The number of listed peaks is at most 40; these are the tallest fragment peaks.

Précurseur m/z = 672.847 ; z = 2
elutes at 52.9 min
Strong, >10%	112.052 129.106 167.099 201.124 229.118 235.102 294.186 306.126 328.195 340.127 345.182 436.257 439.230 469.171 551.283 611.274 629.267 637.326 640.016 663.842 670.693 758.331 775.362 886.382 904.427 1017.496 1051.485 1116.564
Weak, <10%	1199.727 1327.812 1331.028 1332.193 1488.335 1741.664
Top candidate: DLVIESHDAAFK 0.90
PTMs: none; Formula: C60H93N15O20; Calculated monoisotopic mass: 1343.6721 Da; Share of listed intensity explained: 66%; Bonds covered: 7 of 11; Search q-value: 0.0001; Measured neutral mass: 1343.679 Da; Residues whose order the peaks leave open: D1-L2, S6-H7, F11-K12
What each peak is: a2 at 201.124, b2 at 229.118, y2 at 294.186, internal SHD at 340.127, y4 at 436.257, internal ESHD at 469.171, y5 at 551.283, parent-H2O^2 at 663.842, y7 at 775.362, y8 at 904.427, y9 at 1017.496, b10 at 1051.485, y10 at 1116.564

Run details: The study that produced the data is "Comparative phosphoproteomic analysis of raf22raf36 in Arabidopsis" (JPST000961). Taxon: Arabidopsis thaliana. The protease used was trypsin. The data come from TripleTOF 5600.